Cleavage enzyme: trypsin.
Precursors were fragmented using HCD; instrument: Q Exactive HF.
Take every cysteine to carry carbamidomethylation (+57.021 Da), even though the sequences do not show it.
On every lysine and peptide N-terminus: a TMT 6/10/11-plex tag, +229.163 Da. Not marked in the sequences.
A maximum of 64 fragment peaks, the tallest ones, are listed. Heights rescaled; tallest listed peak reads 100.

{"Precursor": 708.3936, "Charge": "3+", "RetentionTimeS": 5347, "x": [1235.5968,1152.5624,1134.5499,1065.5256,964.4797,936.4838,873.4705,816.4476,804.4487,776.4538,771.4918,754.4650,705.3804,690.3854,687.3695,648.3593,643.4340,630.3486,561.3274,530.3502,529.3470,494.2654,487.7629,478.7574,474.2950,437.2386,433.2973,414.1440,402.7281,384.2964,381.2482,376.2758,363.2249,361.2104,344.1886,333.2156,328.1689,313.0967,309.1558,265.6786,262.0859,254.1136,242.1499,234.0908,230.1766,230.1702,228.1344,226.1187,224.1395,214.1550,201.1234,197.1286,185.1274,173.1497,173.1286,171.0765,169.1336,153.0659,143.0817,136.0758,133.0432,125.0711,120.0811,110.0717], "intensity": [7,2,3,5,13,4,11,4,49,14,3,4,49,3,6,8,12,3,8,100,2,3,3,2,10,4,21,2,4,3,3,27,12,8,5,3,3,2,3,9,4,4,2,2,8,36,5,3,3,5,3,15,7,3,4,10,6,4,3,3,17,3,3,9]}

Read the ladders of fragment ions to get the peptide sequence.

Precursor (3+) at m/z 708.3936: neutral mass 2122.159 Da.

y-ion series, C-terminus onward, starting at 19.018 (water plus a proton):
y1 376.2758: +357.2580 = K(+229.16)
y2 433.2973: +57.0215 = G
y3 530.3502: +97.0529 = P
y4 643.4340: +113.0838 = L/I
y5 771.4918: +128.0578 = Q
What is left from the last y ion to MH+: 1351.67 = unidentified residues

b fragments, read from the N-terminus, starting with one proton (1.007):
b1 361.2104: +360.2031 = M with the terminal +229.16
b2 474.2950: +113.0846 = L/I
b3 561.3274: +87.0324 = S
b4 648.3593: +87.0319 = S
b5 705.3804: +57.0211 = G
b6 804.4487: +99.0683 = V
b7 964.4797: +160.0310 = C(+57.02)
b8 1065.5256: +101.0459 = T
b9 1152.5624: +87.0368 = S

b 1152.5624 plus y 771.4918 differs from the neutral mass plus two protons by 200.12 = a gap that could be L/I + S, or T + V

Together the steps give MLSSGVCTS(200.12 Da)QLPGK, with each open stretch written as its mass. L stands for leucine or isoleucine, which have the same mass.

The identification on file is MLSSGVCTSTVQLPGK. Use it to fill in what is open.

200.12 = TV (calculated 200.116)
Its calculated mass is 2122.153 Da, and the precursor gives 2122.159.

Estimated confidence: 0.99
Peak annotations:
  376.2758 y1
  433.2973 y2
  530.3502 y3
  265.6786 y3++
  643.4340 y4
  771.4918 y5
  361.2104 b1
  474.2950 b2
  561.3274 b3
  648.3593 b4
  705.3804 b5
  804.4487 b6
  964.4797 b7
  1065.5256 b8
  1152.5624 b9
  754.4650 y5-NH3
  873.4705 y15-NH3++
  630.3486 b4-H2O
  687.3695 b5-H2O
  1134.5499 b9-H2O
  1235.5968 b10-H2O
  333.2156 a1
  776.4538 a6
  936.4838 a7
  173.1286 internal-LS-CO
  201.1234 internal-LS
  214.1550 internal-QL-CO
  228.1344 internal-VQ
  234.0908 internal-CT-CO
  242.1499 internal-QL
  262.0859 internal-CT
  133.0432 imm. C(cam)
  230.1702 cleaved tag